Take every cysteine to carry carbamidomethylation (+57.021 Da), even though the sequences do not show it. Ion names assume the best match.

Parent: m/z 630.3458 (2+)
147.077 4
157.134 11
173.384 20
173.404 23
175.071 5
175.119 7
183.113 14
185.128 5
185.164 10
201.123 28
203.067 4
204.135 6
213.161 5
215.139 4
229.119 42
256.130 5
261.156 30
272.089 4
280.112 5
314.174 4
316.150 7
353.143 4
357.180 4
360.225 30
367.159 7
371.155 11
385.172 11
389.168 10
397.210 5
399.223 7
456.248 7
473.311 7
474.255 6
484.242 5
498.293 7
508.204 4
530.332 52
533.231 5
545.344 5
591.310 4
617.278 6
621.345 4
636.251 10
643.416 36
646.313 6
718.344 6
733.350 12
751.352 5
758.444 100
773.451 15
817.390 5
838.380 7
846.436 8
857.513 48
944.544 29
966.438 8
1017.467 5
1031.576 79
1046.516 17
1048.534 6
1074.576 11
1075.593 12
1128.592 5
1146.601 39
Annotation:
* 204.135 = y2 +GK
* 261.156 = y3 +G
* 360.225 = y4 +V
* 473.311 = y5 +I
* 530.332 = y6 +G
* 643.416 = y7 +I
* 758.444 = y8 +D
* 857.513 = y9 +V
* 944.544 = y10 +S
* 1031.576 = y11 +S
* 1146.601 = y12 +D
* 229.119 = b2 +LD
* 316.150 = b3 +S
* 617.278 = b6 +SVD
* 1128.592 = y12-18
* 385.172 = b4-18
* 484.242 = b5-18
* 201.123 = a2
* 621.345 = p-18(2+)
* 147.077 = int SS-28
* 175.071 = int SS
* 203.067 = int DS
* 389.168 = int DSSV
* 399.223 = int DIGI
Peptide: LDSSVDIGIVGGK (99%)
Mods: none | Formula: C54H94N14O20 | Calculated mass: 1258.6769 Da | Share of listed intensity explained: 65% | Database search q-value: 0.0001
Likely interfering peptide: LVAELSLGDGER/2 at m/z 629.84, with y1 175.119, b2 213.161, y5 533.231, y6 646.313, y7 733.350, y8 846.436, y10 1046.516

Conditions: Sample source (organism): Ferrimicrobium acidiphilum DSM 19497. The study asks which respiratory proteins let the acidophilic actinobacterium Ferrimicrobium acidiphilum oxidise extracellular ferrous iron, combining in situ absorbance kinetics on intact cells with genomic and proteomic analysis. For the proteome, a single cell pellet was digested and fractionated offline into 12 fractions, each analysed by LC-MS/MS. Protease for the digest: trypsin. Fragmentation: HCD; instrument: Orbitrap Fusion.